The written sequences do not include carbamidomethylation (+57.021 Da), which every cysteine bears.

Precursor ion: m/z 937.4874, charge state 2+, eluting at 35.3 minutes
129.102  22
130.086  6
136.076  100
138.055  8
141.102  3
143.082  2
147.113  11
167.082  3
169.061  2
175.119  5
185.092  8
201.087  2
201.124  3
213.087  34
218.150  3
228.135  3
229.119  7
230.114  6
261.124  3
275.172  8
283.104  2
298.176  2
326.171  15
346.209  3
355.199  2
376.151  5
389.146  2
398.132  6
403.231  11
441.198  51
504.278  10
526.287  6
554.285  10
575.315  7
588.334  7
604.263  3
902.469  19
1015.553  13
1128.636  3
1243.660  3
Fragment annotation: [(147.11, "y_1"), (218.15, "y_2"), (275.17, "y_3"), (346.21, "y_4"), (403.23, "y_5"), (504.28, "y_6"), (575.32, "y_7"), (902.47, "y_11"), (1015.55, "y_12"), (1128.64, "y_13"), (1243.66, "y_14"), (143.08, "b_2"), (129.10, "y_1-H2O"), (130.09, "y_1-NH3"), (201.12, "y_2-NH3"), (185.09, "internal PD-CO"), (213.09, "internal PD"), (228.14, "internal IGG"), (229.12, "internal DL"), (230.11, "internal ATG"), (261.12, "internal YP"), (326.17, "internal PDL"), (376.15, "internal YPD"), (441.20, "internal PDLD"), (554.29, "internal PDLDI"), (136.08, "Imm-Y")]
Sequence: AAYPDLDIIGGNVATGAGAK (99%)
Modifications: none
Theoretical neutral mass: 1872.9581 Da
Precursor mass error: +1.1 ppm
Share of listed intensity explained: 87%
Bonds covered: 12 of 19
Protein match: Inosine-5'-monophosphate dehydrogenase (guaB, A0A289G9X3)
Protein's organism: Vibrio anguillarum
Order not fixed by the main ion series: Y3-L6, G10-V13

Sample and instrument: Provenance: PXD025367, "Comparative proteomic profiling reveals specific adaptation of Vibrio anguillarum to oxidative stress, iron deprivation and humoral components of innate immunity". Sample species: Vibrio anguillarum. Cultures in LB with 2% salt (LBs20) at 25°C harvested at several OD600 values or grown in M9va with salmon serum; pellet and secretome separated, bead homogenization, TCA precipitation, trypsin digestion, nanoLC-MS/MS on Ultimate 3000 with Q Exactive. Cleavage enzyme: trypsin. Mass spectrometer Q Exactive, fragmentation HCD.